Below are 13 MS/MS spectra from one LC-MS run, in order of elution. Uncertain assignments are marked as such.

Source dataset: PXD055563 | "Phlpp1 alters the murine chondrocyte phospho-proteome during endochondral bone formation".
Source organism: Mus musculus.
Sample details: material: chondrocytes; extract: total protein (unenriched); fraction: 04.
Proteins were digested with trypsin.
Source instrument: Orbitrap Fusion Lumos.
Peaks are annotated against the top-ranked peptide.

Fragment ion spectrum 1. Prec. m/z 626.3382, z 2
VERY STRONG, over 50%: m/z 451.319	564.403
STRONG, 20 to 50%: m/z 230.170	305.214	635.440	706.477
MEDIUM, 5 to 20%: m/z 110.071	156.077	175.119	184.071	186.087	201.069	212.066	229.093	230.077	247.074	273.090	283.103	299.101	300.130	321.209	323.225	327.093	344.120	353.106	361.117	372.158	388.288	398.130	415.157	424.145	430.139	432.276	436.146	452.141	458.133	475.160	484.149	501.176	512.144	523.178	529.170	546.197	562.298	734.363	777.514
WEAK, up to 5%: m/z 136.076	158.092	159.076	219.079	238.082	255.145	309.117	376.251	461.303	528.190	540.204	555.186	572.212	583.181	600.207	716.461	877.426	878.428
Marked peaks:
451.319: y1
564.403: y2
635.440: y3
706.477: y4
777.514: y5
247.074: b2
361.117: b3
475.160: b4
546.197: b5
458.133: b4-17
528.190: b5-18
529.170: b5-17
600.207: b6-17
219.079: a2
158.092: internal NA-28
186.087: internal NA
229.093: internal NN
230.077: internal DN
300.130: internal NNA
344.120: internal DNN
415.157: internal DNNA
305.214: tag ion
Candidate: MDNNAAAIK(+304.21) (confident, 99%)
Calculated monoisotopic mass: 1250.6614 Da
Protein: Ubiquitin-protein ligase E3A (Ube3a, O08759)
Position in protein: 61-69
Taxon: Mus musculus
Neutral mass: 1250.662 Da

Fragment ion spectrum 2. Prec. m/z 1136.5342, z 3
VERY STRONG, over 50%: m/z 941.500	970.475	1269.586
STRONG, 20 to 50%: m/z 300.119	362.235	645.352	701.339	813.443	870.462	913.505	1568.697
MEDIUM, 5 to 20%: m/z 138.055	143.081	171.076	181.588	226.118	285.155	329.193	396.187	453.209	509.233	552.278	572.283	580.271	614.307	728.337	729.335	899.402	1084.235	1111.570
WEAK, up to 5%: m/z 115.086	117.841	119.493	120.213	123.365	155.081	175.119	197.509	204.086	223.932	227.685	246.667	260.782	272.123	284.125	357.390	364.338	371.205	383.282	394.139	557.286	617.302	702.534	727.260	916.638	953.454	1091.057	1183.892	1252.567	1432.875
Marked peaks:
175.119: y1
329.193: y3
557.286: y5
614.307: y6
701.339: y7
970.475: y10
1269.586: y13
1568.697: y16
362.235: b1
645.352: b4
813.443: b6
870.462: b7
941.500: b8
1111.570: b10
953.454: y10-17
1252.567: y13-17
913.505: a8
143.081: internal P(+15.99)G-28
155.081: internal GP
171.076: internal P(+15.99)G
226.118: internal PQ
284.125: internal P(+15.99)P(+15.99)G
300.119: internal P(+15.99)GE
396.187: internal P(+15.99)GPQ
453.209: internal P(+15.99)GPQG
509.233: internal P(+15.99)P(+15.99)GPAG
Candidate: (+304.21)-GP(+15.99)P(+15.99)GPAGAP(+15.99)GPQGFQGNP(+15.99)GEP(+15.99)GEP(+15.99)GVSGPMGPR (possible, 40%)
Neutral mass: 3406.581 Da

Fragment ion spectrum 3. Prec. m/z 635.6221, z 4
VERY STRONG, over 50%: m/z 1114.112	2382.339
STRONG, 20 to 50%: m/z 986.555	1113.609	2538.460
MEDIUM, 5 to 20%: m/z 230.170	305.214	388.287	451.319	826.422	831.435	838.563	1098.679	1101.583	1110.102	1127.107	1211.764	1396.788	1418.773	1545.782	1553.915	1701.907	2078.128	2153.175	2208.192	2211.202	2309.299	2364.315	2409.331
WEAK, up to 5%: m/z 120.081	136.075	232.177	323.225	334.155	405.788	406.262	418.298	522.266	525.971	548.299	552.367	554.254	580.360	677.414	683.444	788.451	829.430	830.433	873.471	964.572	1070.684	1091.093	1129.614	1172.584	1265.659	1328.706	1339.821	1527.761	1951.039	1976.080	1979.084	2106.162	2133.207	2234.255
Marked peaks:
451.319: y1
552.367: y2
964.572: y7
1101.583: y8
1328.706: y10
1701.907: y13
406.262: b1
838.563: b2
1098.679: b4
1211.764: b5
1339.821: b6
788.451: b8^2+
1070.684: a4
136.075: immonium Y
305.214: tag ion
Candidate: (+304.21)-TK(+304.21)PYIQVDIGGGQTK(+304.21) with a sodium ion in place of a proton (+21.982 Da); the site is not settled (possible, 40%)
Neutral mass: 2538.459 Da

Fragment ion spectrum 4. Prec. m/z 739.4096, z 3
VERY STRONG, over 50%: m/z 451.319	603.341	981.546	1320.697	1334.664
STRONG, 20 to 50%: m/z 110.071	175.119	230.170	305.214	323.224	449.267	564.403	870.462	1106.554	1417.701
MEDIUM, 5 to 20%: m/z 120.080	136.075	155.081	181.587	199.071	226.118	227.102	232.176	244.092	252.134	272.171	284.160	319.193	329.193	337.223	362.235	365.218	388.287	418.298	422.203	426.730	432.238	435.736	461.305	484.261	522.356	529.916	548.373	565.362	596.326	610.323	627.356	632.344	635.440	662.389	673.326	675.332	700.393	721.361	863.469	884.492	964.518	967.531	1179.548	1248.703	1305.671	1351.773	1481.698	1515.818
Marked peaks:
451.319: y1
564.403: y2
635.440: y3
863.469: b4
432.238: b4^2+
1106.554: b6
610.323: b7^2+
1334.664: b8
1481.698: b9
603.341: y8-18^2+
1417.701: b9-64
305.214: tag ion
Candidate: (+304.21)-RWTDENIDM(+15.99)VALK(+304.21) as its M+1 isotope (confident, 99%)
Calculated monoisotopic mass: 2214.1964 Da
Protein: Cytoplasmic dynein 1 heavy chain 1 (Dync1h1, Q9JHU4)
Position in protein: 2842-2854
Taxon: Mus musculus
Neutral mass: 2215.207 Da (M+1 peak)

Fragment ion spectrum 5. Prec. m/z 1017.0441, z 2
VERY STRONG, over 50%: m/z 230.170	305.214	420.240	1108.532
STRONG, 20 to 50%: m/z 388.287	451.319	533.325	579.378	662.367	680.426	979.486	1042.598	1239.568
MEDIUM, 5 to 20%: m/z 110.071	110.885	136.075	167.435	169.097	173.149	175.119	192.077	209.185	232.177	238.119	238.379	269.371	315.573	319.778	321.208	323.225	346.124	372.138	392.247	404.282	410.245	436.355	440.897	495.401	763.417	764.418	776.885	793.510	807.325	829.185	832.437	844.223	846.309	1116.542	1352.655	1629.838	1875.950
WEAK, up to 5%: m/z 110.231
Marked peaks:
451.319: y1
579.378: y2
680.426: y3
793.510: y4
420.240: b1
533.325: b2
662.367: b3
763.417: b4
979.486: b6
1108.532: b7
1239.568: b8
1352.655: b9
832.437: b5-18
392.247: a1
346.124: internal SEE
305.214: tag ion
764.418: b4 iso1
Candidate: (+304.21)-DIETSEEMLTQK(+304.21) as its M+1 isotope (confident, 99%)
Calculated monoisotopic mass: 2031.0691 Da
Protein: Inhibitor of nuclear factor kappa-B kinase-interacting protein (Ikbip, Q9DBZ1)
Position in protein: 130-141
Taxon: Mus musculus
Neutral mass: 2032.074 Da (M+1 peak)

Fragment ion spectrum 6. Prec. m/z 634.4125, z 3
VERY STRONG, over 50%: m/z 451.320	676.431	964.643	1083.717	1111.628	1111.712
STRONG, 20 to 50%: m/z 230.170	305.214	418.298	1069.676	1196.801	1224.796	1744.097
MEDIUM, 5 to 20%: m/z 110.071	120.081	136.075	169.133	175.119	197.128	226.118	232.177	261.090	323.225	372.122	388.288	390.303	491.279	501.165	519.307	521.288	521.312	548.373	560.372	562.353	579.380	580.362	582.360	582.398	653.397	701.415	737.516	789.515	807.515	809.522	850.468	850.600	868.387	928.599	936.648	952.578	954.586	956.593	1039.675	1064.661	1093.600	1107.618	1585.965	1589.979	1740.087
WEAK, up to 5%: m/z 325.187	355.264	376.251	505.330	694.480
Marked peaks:
451.320: y1
579.380: y2
676.431: y3
789.515: y4
582.360: y7^2+
737.516: b1
850.600: b2
964.643: b3
1111.712: b4
1224.796: b5
562.353: y2-17
936.648: a3
1083.717: a4
1196.801: a5
120.081: immonium F
305.214: tag ion
Candidate: (+304.21)-K(+304.21)LNFLPQK(+304.21) as its M+1 isotope (confident, 99%)
Calculated monoisotopic mass: 1899.2127 Da
Protein: Ribosome biogenesis protein BOP1 (Bop1, P97452)
Position in protein: 325-332
Taxon: Mus musculus
Neutral mass: 1900.216 Da (M+1 peak)

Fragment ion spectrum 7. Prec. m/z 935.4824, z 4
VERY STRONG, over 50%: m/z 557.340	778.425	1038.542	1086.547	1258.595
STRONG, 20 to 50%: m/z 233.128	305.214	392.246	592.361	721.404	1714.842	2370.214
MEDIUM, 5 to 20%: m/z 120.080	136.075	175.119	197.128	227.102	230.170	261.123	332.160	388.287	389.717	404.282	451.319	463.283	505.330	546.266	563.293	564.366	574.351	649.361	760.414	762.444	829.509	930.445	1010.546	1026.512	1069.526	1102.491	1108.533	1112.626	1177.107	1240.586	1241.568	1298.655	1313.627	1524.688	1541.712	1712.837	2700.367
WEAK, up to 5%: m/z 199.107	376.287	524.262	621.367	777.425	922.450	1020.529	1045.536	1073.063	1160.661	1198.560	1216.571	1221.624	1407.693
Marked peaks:
175.119: y1
563.293: y5
1086.547: y9
1258.595: y11
1541.712: y14
2370.214: y19
392.246: b1
505.330: b2
592.361: b3
721.404: b4
778.425: b5
1038.542: b7
1298.655: b9
546.266: y5-17
922.450: y8-17
1069.526: y9-17
1240.586: y11-18
1241.568: y11-17
1524.688: y14-17
1177.107: y19-17^2+
574.351: b3-18
760.414: b5-18
1020.529: b7-18
564.366: a3
1010.546: a7
199.107: internal PE-28
227.102: internal PE
233.128: internal PY-28
261.123: internal PY
332.160: internal PYA
524.262: internal FGYR
829.509: internal PELGK(+304.21)
120.080: immonium F
136.075: immonium Y
305.214: tag ion
Candidate: (+304.21)-SLSEGPYPYAPELGK(+304.21)PAN(+0.98)GDFGYRPAGYR (probable, 90%)
Calculated monoisotopic mass: 3737.8975 Da
Protein: Tensin-2 (Tns2, Q8CGB6)
Position in protein: 646-674
Taxon: Mus musculus
Neutral mass: 3737.900 Da

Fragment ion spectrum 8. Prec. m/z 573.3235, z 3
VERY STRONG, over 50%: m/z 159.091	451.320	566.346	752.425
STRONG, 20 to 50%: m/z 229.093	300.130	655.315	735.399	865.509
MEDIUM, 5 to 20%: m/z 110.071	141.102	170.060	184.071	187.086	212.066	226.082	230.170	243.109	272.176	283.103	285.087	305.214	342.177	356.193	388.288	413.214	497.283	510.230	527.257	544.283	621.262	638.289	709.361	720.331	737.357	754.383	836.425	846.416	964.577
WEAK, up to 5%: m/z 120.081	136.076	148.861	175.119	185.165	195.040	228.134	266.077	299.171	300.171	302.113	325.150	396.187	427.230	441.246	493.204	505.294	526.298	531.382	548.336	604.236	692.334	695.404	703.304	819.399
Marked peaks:
451.320: y1
566.346: y2
752.425: y3
865.509: y4
964.577: y5
229.093: b2
300.130: b3
413.214: b4
527.257: b5
655.315: b6
754.383: b7
548.336: y2-18
735.399: y3-17
212.066: b2-17
283.103: b3-17
396.187: b4-17
510.230: b5-17
638.289: b6-17
737.357: b7-17
836.425: b8-17
228.134: internal LN
243.109: internal NQ
272.176: internal LW-28
299.171: internal NAL
300.171: internal LW
302.113: internal WD
342.177: internal NQV
356.193: internal LNQ
427.230: internal ALNQ
441.246: internal NQVV
159.091: immonium W
305.214: tag ion
Candidate: NNALNQVVLWDK(+304.21) (confident, 99%)
Calculated monoisotopic mass: 1716.9484 Da
Protein: Signal peptidase complex subunit 3 (Spcs3, Q6ZWQ7)
Position in protein: 97-108
Taxon: Mus musculus
Neutral mass: 1716.949 Da

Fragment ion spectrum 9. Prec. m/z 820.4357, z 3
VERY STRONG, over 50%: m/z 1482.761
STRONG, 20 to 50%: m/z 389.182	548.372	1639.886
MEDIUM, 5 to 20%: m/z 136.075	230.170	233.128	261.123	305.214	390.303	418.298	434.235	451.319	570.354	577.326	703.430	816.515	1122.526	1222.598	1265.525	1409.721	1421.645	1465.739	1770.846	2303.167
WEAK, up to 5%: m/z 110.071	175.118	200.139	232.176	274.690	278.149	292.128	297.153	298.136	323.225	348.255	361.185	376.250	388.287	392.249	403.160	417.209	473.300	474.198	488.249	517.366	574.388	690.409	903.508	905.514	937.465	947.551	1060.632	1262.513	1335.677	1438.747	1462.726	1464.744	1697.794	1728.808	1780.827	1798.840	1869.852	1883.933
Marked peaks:
451.319: y1
548.372: y2
274.690: y2^2+
376.250: b1
577.326: b3
690.409: b4
1421.645: b10
1697.794: b12
1798.840: b13
1780.827: b13-18
348.255: a1
1770.846: a13
136.075: immonium Y
305.214: tag ion
Candidate: (+304.21)-ASNLENSTYDLYTIPK(+304.21) with a sodium ion in place of a proton (+21.982 Da) (unlocalised) (probable, 90%)
Protein: Coatomer subunit alpha (Copa, Q8CIE6)
Position in protein: 383-398
Taxon: Mus musculus
Neutral mass: 2458.285 Da

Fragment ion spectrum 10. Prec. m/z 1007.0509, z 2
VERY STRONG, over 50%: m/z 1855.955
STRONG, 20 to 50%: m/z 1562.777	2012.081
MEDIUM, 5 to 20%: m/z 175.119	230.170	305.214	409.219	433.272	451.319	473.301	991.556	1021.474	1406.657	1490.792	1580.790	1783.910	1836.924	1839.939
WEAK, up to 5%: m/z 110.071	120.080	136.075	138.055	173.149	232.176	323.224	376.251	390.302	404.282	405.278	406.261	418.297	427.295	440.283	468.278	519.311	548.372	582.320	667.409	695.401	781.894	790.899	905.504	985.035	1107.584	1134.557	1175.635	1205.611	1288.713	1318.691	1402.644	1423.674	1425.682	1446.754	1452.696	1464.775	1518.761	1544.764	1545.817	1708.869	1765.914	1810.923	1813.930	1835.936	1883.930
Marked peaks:
451.319: y1
1205.611: y8
1318.691: y9
1545.817: y11
468.278: b1
582.320: b2
695.401: b3
1562.777: b11
1544.764: b11-18
440.283: a1
667.409: a3
136.075: immonium Y
305.214: tag ion
Candidate: (+304.21)-YNILGTNTIMDK(+304.21) with a sodium ion in place of a proton (+21.982 Da); the site is not settled (possible, 40%)
Neutral mass: 2012.087 Da

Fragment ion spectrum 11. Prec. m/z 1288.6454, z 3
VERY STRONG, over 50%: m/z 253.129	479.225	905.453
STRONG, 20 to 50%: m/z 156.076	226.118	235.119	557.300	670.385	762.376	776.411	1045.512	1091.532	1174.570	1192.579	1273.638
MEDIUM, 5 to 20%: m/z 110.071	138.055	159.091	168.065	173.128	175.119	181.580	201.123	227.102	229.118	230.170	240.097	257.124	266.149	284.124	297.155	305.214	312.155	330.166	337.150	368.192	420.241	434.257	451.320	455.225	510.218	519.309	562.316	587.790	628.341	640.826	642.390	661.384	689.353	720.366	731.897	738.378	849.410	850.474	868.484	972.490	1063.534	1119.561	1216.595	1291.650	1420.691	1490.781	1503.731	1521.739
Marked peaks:
175.119: y1
266.149: y4^2+
628.341: y5
972.490: y8
1119.561: y9
420.241: b1
557.300: b2
670.385: b3
868.484: b5
640.826: b9^2+
689.353: b10^2+
1490.781: b11
850.474: b5-18
642.390: a3
110.071: immonium H
305.214: tag ion
Candidate: (+304.21)-DHLPTPGEEPLILMC(+57.02)GPPPM(+15.99)IQFAC(+57.02)LPNLER as its M+1 isotope (unlikely, 25%) / (+304.21)-DHLPTPGEEPLILM(+15.99)C(+57.02)GPPPMIQ(+0.98)FAC(+57.02)LPNLER (unlikely, 25%) / (+304.21)-DHLPTPGEEPLILM(+15.99)C(+57.02)GPPPMIQFAC(+57.02)LPNLER as its M+1 isotope (unlikely, 25%)
Neutral mass: 3862.914 Da (M+1 peak)

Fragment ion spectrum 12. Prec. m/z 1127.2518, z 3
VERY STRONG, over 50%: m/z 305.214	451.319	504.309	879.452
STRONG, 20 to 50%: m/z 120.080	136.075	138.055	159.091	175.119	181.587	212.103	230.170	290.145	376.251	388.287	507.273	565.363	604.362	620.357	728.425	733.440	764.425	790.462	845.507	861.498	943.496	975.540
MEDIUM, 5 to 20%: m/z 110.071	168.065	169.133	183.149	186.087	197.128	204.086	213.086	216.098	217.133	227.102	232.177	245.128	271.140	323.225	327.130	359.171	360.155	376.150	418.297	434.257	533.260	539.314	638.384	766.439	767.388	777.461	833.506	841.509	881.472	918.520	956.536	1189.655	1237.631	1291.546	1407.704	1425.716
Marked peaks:
451.319: y1
565.363: y2
728.425: y3
841.509: y4
956.536: y5
507.273: b2
620.357: b3
733.440: b4
790.462: b5
861.498: b6
918.520: b7
975.540: b8
1237.631: b10
1425.716: b12
1407.704: b12-18
833.506: a6
186.087: internal GAG
120.080: immonium F
136.075: immonium Y
159.091: immonium W
305.214: tag ion
Candidate: (+304.21)-SDLLGAGGFDTSIQGWGLEDVDLYNK(+304.21) as its M+1 isotope (confident, 98%)
Calculated monoisotopic mass: 3377.7276 Da
Protein: Chondroitin sulfate synthase 3 (Chsy3, Q5DTK1)
Position in protein: 790-815
Taxon: Mus musculus
Neutral mass: 3378.734 Da (M+1 peak)

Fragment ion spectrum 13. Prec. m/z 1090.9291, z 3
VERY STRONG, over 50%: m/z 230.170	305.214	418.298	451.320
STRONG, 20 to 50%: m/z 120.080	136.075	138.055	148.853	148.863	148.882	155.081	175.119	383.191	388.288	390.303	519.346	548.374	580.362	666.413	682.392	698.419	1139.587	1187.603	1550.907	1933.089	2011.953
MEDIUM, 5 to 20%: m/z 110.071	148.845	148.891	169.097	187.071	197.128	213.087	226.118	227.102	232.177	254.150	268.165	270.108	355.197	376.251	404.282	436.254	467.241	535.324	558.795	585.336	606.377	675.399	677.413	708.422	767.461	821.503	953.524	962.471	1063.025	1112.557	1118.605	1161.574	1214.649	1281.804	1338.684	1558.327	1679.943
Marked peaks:
451.320: y1
580.362: y2
708.422: y3
821.503: y4
1550.907: y11
1679.943: y12
1933.089: y15
418.298: b1
519.346: b2
666.413: b3
767.461: b4
953.524: b6
1139.587: b8
1338.684: b10
2011.953: b17
390.303: a1
226.118: internal APG
254.150: internal PGV
383.191: internal PGVE
120.080: immonium F
305.214: tag ion
Candidate: (+304.21)-ITFTGEADQAPGVEPGDIVLLLQEK(+304.21) + a sodium ion in place of a proton (+21.982 Da) (site open) (probable, 90%)
Protein: DnaJ homolog subfamily A member 2 (Dnaja2, Q9QYJ0)
Position in protein: 231-255
Taxon: Mus musculus
Neutral mass: 3269.765 Da